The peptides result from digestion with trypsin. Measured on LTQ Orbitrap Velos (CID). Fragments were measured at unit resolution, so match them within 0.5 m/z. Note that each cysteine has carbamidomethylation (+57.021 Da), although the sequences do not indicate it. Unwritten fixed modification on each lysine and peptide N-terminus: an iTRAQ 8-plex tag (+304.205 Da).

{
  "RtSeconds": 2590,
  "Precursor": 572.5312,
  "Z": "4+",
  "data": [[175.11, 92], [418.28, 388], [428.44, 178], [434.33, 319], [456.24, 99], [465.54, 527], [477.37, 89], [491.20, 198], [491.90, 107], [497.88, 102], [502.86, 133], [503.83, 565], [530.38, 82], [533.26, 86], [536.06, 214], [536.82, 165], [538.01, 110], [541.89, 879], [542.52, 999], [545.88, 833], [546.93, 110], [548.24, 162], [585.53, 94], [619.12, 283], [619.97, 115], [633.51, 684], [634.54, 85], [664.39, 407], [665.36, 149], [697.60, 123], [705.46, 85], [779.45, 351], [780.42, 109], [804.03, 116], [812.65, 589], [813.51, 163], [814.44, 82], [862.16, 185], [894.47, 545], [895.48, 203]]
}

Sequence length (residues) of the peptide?
15 residues long.

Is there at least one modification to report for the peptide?
No, none to report.

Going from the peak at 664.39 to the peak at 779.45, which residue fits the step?
A gap of 115.06 fits aspartate (D), residue mass 115.03.

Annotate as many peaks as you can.
175.11,y1
418.28,y3
434.33,b1
465.54,b8+++
502.86,y8-H2O++
503.83,b9+++
533.26,b2
585.53,y9++
633.51,b7++
664.39,y5
665.36,y5 13C
697.60,b8++
779.45,y6
780.42,y6 13C
812.65,b10++
862.16,b11++
894.47,y7
895.48,y7 13C

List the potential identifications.
EVYREHFQDDVFNER
Conf.: 99%